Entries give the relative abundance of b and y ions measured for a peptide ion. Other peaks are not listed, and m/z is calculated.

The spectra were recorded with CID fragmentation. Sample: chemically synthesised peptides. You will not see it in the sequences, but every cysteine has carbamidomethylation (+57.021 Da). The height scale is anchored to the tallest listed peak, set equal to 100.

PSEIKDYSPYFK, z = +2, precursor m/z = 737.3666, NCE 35
294.18 (19)(y2)  314.13 (29)(b3)  335.67 (1)(b6++)  402.70 (1)(y6++)
417.21 (4)(b7++)  427.22 (31)(b4)  457.24 (6)(y3)  460.21 (5)(y7++)
509.25 (6)(b9++)  524.26 (13)(y8++)  554.30 (49)(y4)  555.31 (32)(b5)
580.80 (11)(y9++)  590.78 (11)(b10++)  641.33 (36)(y5)  645.32 (60)(y10++)
664.31 (7)(b11++)  670.34 (20)(b6)  688.84 (53)(y11++)  804.39 (66)(y6)
833.40 (16)(b7)  919.42 (100)(y7)  920.44 (76)(b8)  1017.49 (3)(b9)
1047.51 (81)(y8)  1160.60 (36)(y9)  1180.55 (25)(b10)  1289.64 (8)(y10)
1327.62 (23)(b11)  1376.67 (4)(y11)

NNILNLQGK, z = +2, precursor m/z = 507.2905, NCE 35
204.13 (9)(y2)  229.09 (29)(b2)  332.19 (7)(y3)  342.18 (55)(b3)
393.25 (2)(y7++)  445.28 (7)(y4)  450.27 (3)(y8++)  455.26 (12)(b4)
559.32 (28)(y5)  569.30 (3)(b5)  672.40 (100)(y6)  682.39 (6)(b6)
785.49 (37)(y7)  810.45 (8)(b7)

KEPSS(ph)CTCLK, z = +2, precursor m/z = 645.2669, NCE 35
258.14 (19)(b2)  260.20 (7)(y2)  305.12 (3)(b5++)  341.16 (4)(y5++)
355.20 (7)(b3)  385.13 (2)(b6++)  420.23 (15)(y3)  435.66 (2)(b7++)
442.23 (7)(b4)  468.17 (20)(y7++)  515.67 (9)(b8++)  516.70 (36)(y8++)
521.28 (28)(y4)  572.21 (15)(b9++)  581.22 (62)(y9++)  609.23 (28)(b5)
681.31 (29)(y5)  769.26 (3)(b6)  848.30 (6)(y6)  870.31 (4)(b7)
935.34 (31)(y7)  1030.34 (8)(b8)  1032.39 (100)(y8)  1143.42 (30)(b9)
1161.43 (8)(y9)

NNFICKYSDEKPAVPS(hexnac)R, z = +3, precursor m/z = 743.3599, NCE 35
229.09 (3)(b2)  376.16 (17)(b3)  415.22 (6)(y6++)  470.72 (3)(b7++)
479.27 (7)(y7++)  489.25 (4)(b4)  514.24 (2)(b8++)  543.79 (21)(y8++)
562.28 (21)(y3)  571.75 (6)(b9++)  601.31 (3)(y9++)  636.27 (10)(b10++)
644.82 (13)(y10++)  649.28 (3)(b5)  661.35 (10)(y4)  700.32 (8)(b11++)
726.35 (21)(y11++)  732.39 (8)(y5)  777.37 (2)(b6)  784.36 (2)(b13++)
790.40 (2)(y12++)  829.44 (100)(y6)  833.90 (2)(b14++)  870.42 (16)(y13++)
882.42 (2)(b15++)  926.96 (16)(y14++)  940.43 (6)(b7)  957.54 (4)(y7)
1000.49 (14)(y15++)  1027.47 (3)(b8)  1057.51 (1)(y16++)  1086.58 (4)(y8)
1142.49 (29)(b9)  1271.54 (17)(b10)  1399.63 (6)(b11)  1666.79 (1)(b14)

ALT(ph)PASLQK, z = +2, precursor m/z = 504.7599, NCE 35
147.11 (1)(y1)  185.13 (12)(b2)  275.17 (4)(y2)  322.19 (2)(y6++)
366.14 (56)(b3)  388.26 (4)(y3)  412.70 (5)(y7++)  469.24 (7)(y8++)
475.29 (11)(y4)  534.23 (3)(b5)  546.32 (4)(y5)  643.38 (100)(y6)
734.35 (14)(b7)  824.39 (34)(y7)  862.41 (2)(b8)

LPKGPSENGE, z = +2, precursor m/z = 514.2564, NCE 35
205.08 (4)(y2)  211.14 (6)(b2)  319.12 (4)(y3)  339.24 (4)(b3)
355.20 (2)(b7++)  396.26 (2)(b4)  409.19 (4)(y8++)  412.22 (5)(b8++)
440.73 (5)(b9++)  448.17 (24)(y4)  457.71 (100)(y9++)  493.31 (4)(b5)
580.35 (3)(b6)  689.27 (10)(y7)  709.39 (10)(b7)  817.37 (10)(y8)
823.43 (2)(b8)  880.45 (3)(b9)  914.42 (8)(y9)

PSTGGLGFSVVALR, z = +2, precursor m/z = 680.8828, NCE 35
286.14 (3)(b3)  288.20 (5)(y2)  343.16 (3)(b4)  359.24 (17)(y3)
396.24 (2)(y7++)  400.18 (5)(b5)  424.75 (1)(y8++)  458.31 (15)(y4)
481.30 (3)(y9++)  509.81 (2)(y10++)  513.27 (17)(b6)  538.32 (2)(y11++)
557.38 (14)(y5)  570.29 (8)(b7)  588.84 (12)(y12++)  632.36 (10)(y13++)
644.41 (51)(y6)  717.36 (8)(b8)  791.48 (33)(y7)  804.39 (5)(b9)
848.50 (100)(y8)  903.46 (5)(b10)  961.58 (19)(y9)  1002.53 (8)(b11)
1018.60 (18)(y10)  1073.56 (4)(b12)  1075.63 (20)(y11)  1176.67 (27)(y12)
1186.65 (7)(b13)  1263.71 (9)(y13)

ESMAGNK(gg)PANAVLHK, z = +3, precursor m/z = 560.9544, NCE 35
199.13 (2)(y3++)  217.08 (1)(b2)  284.17 (4)(y2)  341.21 (6)(y6++)
348.12 (1)(b3)  397.26 (7)(y3)  416.68 (9)(b7++)  419.16 (2)(b4)
425.25 (54)(y8++)  476.18 (1)(b5)  496.32 (10)(y4)  500.73 (1)(b9++)
546.32 (17)(y9++)  567.36 (5)(y5)  590.22 (2)(b6)  603.34 (14)(y10++)
631.85 (100)(y11++)  667.37 (43)(y12++)  681.40 (12)(y6)  732.89 (22)(y13++)
752.44 (5)(y7)  767.88 (7)(b14++)  776.41 (4)(y14++)  832.36 (4)(b7)
849.49 (19)(y8)

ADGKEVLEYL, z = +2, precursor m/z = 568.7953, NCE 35
187.07 (3)(b2)  295.17 (68)(y2)  300.65 (1)(b6++)  372.19 (3)(b4)
421.72 (5)(b8++)  424.21 (19)(y3)  447.25 (4)(y7++)  501.23 (3)(b5)
503.25 (81)(b9++)  533.28 (8)(y9++)  537.29 (30)(y4)  600.30 (25)(b6)
636.36 (1)(y5)  713.38 (44)(b7)  765.40 (3)(y6)  842.43 (100)(b8)
893.50 (3)(y7)  950.52 (8)(y8)  1005.49 (33)(b9)

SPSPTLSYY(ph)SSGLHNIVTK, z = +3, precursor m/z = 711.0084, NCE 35
248.16 (4)(y2)  272.12 (6)(b3)  287.68 (2)(y5++)  347.23 (8)(y3)
356.21 (6)(y6++)  369.18 (3)(b4)  412.75 (5)(y7++)  441.26 (8)(y8++)
460.31 (6)(y4)  470.22 (5)(b5)  484.78 (29)(y9++)  528.30 (4)(y10++)
574.36 (16)(y5)  583.31 (8)(b6)  649.81 (100)(y11++)  670.34 (7)(b7)
731.34 (10)(y12++)  774.86 (44)(y13++)  779.33 (7)(b14++)  824.50 (6)(y7)
831.40 (24)(y14++)  833.40 (2)(b8)  836.36 (4)(b15++)  881.52 (24)(y8)
892.90 (7)(b16++)  930.45 (97)(y16++)  942.43 (6)(b17++)  968.55 (6)(y9)
973.97 (80)(y17++)  992.96 (5)(b18++)  1022.49 (2)(y18++)  1055.58 (6)(y10)
1076.43 (3)(b9)  1163.47 (2)(b10)  1307.52 (3)(b12)  1548.71 (1)(y13)

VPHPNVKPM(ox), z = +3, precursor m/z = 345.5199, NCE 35
166.05 (1)(y1)  334.19 (10)(b3)  351.19 (12)(y6++)  419.72 (1)(y7++)
435.25 (2)(b8++)  468.24 (100)(y8++)  490.27 (2)(y4)  701.37 (5)(y6)